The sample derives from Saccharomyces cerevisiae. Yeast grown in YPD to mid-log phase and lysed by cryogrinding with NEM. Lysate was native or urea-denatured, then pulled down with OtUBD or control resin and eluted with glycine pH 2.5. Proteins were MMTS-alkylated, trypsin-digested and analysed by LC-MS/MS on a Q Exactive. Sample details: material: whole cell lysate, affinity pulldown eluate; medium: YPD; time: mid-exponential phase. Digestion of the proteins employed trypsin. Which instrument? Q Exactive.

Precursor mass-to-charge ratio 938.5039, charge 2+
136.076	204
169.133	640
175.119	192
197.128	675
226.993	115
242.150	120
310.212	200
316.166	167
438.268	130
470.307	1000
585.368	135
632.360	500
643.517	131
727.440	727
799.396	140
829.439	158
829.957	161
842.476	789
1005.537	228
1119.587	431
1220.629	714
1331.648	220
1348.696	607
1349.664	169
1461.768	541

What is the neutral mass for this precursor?
With 1.00728 as the proton mass, (m/z − 1.00728) × 2 = 1874.993 Da.

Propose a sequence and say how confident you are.
AFPVLQTNYN(+0.98)GSIPVVR
Confidence: 0.99
Lower-ranked matches: nothing close

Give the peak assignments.
175.12 = y1; 470.31 = y4; 727.44 = y7; 842.48 = y8; 1005.54 = y9; 1119.59 = y10; 1220.63 = y11; 1348.70 = y12; 1461.77 = y13; 829.44 = y15^2; 316.17 = b3; 1331.65 = y12-NH3; 169.13 = internal PV-CO; 197.13 = internal PV; 242.15 = internal LQ; 310.21 = internal PVL; 438.27 = internal PVLQ; 136.08 = imm Y

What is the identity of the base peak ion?
The ion at m/z 470.307 is y4, corresponding to the last 4 residues (PVVR), charge 1+.